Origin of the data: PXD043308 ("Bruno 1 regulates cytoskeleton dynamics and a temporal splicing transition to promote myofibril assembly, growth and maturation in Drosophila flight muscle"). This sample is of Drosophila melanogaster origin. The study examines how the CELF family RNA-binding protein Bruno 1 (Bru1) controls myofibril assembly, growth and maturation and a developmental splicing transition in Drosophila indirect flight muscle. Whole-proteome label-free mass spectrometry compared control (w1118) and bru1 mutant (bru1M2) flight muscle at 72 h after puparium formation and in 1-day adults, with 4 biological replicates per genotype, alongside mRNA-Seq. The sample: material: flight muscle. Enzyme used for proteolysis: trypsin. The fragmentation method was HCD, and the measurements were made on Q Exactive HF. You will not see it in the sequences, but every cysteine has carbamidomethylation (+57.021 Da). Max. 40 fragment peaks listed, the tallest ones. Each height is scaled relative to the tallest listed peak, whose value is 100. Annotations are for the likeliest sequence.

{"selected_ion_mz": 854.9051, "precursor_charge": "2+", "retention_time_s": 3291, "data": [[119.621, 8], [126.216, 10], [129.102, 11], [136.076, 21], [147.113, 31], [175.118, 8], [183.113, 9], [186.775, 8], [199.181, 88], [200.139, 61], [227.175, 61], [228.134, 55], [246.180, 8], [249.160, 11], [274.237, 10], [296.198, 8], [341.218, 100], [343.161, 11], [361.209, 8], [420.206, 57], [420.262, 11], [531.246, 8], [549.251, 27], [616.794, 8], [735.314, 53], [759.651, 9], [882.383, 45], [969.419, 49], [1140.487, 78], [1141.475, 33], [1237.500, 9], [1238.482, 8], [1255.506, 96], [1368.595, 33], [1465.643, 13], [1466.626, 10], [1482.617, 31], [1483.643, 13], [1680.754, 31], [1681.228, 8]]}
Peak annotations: 147.113 (y1), 420.206 (y4), 549.251 (y5), 735.314 (y7), 882.383 (y8), 969.419 (y9), 1140.487 (y11), 1255.506 (y12), 1368.595 (y13), 227.175 (b2), 341.218 (b3), 129.102 (y1-H2O), 531.246 (y5-H2O), 1237.500 (y12-H2O), 1238.482 (y12-NH3), 199.181 (a2), 200.139 (int. LN-CO), 228.134 (int. LN), 343.161 (int. NLD)
Best hit: ILNLDGNSFGEEGSEK
P(correct): 99%
Monoisotopic mass: 1707.7952 Da
Share of listed intensity explained: 76%
Cleavages seen: 10 of 15
Protein: Ran GTPase-activating protein (RanGAP, Q9VIW3)
Residues: 321-336
Taxon: Drosophila melanogaster
Observed mass: 1707.796 Da
Residues whose order the peaks leave open: G6-N7, G10-E11, G13-E15